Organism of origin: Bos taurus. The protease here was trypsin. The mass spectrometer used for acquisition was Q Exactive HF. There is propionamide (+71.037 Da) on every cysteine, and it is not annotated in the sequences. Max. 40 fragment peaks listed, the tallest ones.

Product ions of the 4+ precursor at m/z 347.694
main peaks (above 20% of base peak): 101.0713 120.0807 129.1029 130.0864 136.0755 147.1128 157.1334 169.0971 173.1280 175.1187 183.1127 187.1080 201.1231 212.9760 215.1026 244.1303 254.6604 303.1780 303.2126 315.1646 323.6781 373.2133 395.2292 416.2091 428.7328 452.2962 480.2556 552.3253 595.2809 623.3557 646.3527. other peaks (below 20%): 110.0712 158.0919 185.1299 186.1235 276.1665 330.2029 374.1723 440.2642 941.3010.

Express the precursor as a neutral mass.
1386.747 Da = 4 × (m/z − 1.00728).

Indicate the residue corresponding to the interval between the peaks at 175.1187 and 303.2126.
They sit 128.0939 apart, and that matches lysine (K) (residue mass 128.0950).

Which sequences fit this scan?
KGTEVQVDDIKR [near certain]

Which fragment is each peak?
175.12: y1+ +R
303.21: y2+ +K
646.35: y5+ +DDI
323.68: y5++
373.21: y6++ +V
186.12: b2+ +KG
416.21: b4+ +TE
158.09: y1-NH3+
315.16: y5-NH3++
428.73: y7-NH3++
169.10: b2-NH3+
101.07: imm. Q

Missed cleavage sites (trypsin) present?
2 skipped, after K1 and K11.

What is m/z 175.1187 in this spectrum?
That's y1+ at m/z 175.1187, in other words the last residue (R), charge 1+.